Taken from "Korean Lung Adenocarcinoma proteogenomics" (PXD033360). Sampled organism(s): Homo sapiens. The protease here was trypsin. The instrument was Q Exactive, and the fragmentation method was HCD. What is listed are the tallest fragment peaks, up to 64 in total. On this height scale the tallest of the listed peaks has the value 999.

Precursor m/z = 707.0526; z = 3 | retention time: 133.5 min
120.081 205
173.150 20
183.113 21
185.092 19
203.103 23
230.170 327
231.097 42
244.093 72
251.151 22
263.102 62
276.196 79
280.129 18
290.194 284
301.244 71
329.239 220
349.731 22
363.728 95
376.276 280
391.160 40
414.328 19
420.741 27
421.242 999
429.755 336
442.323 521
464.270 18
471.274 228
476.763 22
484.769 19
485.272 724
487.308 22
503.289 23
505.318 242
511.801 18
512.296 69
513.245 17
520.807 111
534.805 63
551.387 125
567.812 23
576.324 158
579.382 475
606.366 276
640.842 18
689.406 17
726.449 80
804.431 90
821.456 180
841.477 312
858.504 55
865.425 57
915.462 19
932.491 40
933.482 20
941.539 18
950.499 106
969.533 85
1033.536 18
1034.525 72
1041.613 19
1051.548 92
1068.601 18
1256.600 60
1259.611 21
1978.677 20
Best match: (tmt)-VLHFDQVTENTTEK(tmt)
Match probability: 0.99
Elemental formula: C88[13C]8H153N21[15N]2O30; Monoisotopic mass: 2118.1363 Da; Precursor error: -0.1 ppm; Explained intensity: 83%; Bonds covered: 12 of 13; Organism: Homo sapiens; Observed mass: 2118.136 Da; Residues whose order the peaks leave open: N10-T11
Matched peaks: b5(2+) = 421.24; b6(2+) = 485.27; b2 = 442.32; b3 = 579.38; tag ion = 230.17; b5 = 841.48; b3(2+) = 290.19; y1 = 376.28; y3 = 606.37; y2 = 505.32; b1 = 329.24; immonium F = 120.08; y5 = 821.46; b8-18(2+) = 576.32; a3 = 551.39; y6 = 950.50; b4(2+) = 363.73; y7 = 1051.55; y5-17 = 804.43; b6 = 969.53; b4 = 726.45; internal-DQ = 244.09; y7-17 = 1034.53; a1 = 301.24; b7(2+) = 534.81; internal-FD = 263.10; internal-TE = 231.10; internal-FDQ = 391.16; y6-18 = 932.49; internal-TT = 203.10; b6-17(2+) = 476.76; y2-18 = 487.31; internal-LH = 251.15; internal-TT-18 = 185.09; a2 = 414.33; y7-18 = 1033.54; b7 = 1068.60; a6 = 941.54; b9-18(2+) = 640.84; y4-18 = 689.41; internal-LHFD = 513.25